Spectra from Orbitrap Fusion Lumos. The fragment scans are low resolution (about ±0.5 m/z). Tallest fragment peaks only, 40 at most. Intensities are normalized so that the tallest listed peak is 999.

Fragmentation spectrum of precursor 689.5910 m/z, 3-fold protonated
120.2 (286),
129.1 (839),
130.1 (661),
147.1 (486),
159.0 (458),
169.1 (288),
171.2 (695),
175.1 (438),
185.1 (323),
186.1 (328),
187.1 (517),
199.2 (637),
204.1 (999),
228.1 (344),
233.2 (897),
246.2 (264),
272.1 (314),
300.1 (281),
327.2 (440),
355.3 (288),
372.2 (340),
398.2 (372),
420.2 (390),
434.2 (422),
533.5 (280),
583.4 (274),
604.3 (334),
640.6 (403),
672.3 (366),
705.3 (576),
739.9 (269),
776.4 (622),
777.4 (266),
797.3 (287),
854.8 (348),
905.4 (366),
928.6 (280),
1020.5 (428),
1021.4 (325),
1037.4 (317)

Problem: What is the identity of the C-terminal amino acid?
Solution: K (lysine).

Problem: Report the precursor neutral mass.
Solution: A neutral mass of 2065.751 Da follows from (m/z − 1.00728) × 3.

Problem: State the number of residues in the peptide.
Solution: 17 amino acid residues.

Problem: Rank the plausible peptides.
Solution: LFDDS[Phospho]DEKEDEEDTDGK (99%)

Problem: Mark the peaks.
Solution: immonium F = 120.2, y1-H2O = 129.1, y1 = 147.1, y2-H2O = 186.1, y2 = 204.1, a2 = 233.2, b4 2+ = 246.2, y4 = 420.2, y10 2+ = 583.4, y12 2+ = 705.3, y13-H3PO4 2+ = 739.9, y14-H3PO4 2+ = 797.3, y16-H3PO4 2+ = 928.6, y9 = 1037.4

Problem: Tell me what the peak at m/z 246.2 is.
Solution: m/z 246.2 is identified as b4 2+, representing the first 4 residues (LFDD), charge 2+.

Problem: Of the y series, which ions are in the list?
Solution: y1, y2, y4, y9, y10 and y12.

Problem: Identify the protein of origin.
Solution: 17S U2 SnRNP complex component HTATSF1 (Htatsf1, Q8BGC0), residues 675 to 691.